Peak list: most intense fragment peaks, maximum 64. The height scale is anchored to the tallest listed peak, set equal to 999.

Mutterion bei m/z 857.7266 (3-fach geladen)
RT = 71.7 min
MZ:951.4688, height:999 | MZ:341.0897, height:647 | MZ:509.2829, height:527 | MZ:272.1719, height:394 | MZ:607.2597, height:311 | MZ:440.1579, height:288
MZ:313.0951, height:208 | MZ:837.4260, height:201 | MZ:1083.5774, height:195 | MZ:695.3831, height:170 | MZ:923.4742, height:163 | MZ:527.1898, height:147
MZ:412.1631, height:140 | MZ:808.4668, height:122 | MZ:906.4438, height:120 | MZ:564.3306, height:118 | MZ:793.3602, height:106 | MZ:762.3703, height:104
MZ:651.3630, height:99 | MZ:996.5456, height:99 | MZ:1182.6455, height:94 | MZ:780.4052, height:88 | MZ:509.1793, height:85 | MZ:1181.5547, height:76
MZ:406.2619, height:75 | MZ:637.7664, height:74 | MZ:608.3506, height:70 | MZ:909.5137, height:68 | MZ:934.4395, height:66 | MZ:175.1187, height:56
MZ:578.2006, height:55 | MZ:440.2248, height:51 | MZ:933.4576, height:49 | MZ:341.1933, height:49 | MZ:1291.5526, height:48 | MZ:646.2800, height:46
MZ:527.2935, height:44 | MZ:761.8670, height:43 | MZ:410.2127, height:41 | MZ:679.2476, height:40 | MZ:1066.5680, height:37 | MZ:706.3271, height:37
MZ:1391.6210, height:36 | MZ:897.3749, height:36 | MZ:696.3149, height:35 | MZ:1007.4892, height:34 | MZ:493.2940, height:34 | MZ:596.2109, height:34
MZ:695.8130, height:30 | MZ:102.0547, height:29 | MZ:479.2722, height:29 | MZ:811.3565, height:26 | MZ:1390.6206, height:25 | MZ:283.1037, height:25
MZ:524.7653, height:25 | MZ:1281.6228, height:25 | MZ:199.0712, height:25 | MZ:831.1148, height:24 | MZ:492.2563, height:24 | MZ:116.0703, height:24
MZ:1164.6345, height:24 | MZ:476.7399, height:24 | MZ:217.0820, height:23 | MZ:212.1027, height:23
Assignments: 951.4688 b7, 341.0897 int PY[+79.9663], 509.2829 y5-H3PO4, 272.1719 y2, 607.2597 y5, 440.1579 int PY[+79.9663]V, 313.0951 int PY[+79.9663]-CO, 837.4260 b6, 1083.5774 y11-H3PO4, 695.3831 y7-H3PO4, 923.4742 a7, 527.1898 int PY[+79.9663]VS, 808.4668 y8-H3PO4, 906.4438 y8, 564.3306 b3, 793.3602 y7, 651.3630 b4, 996.5456 y10-H3PO4, 1182.6455 y12-H3PO4, 780.4052 b5, 1181.5547 y11, 406.2619 b1, 608.3506 y6-H3PO4, 909.5137 y9-H3PO4, 934.4395 b7-NH3, 175.1187 y1, 933.4576 b7-H2O, 341.1933 y3-H3PO4, 1291.5526 b9, 761.8670 y14-H3PO4++, 706.3271 y6, 1391.6210 b10 M+1, 1007.4892 y9, 493.2940 b2, 102.0547 Imm-E, 1390.6206 b10, 199.0712 int SE-H2O, 217.0820 int SE, 212.1027 int NP
Interpretation: [+304.2071]-TSASEGNPY[+79.9663]VSSTLSVPAS[+79.9663]PR
Probability correct: 0.99
Lower-ranked matches: nothing close
PTMs: a TMTpro tag on the N-terminus, phosphorylation on Y9 and phosphorylation on S19
Molecular formula: C97[13C]7H170N26[15N]2O43P2
Theoretical neutral mass: 2570.1627 Da
Mass error: -1.9 ppm
Matched intensity: 84%
Bonds covered: 16 of 20

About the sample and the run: Species of origin: Homo sapiens. Enzyme: trypsin. MS/MS on Orbitrap Exploris 480, fragmentation by HCD.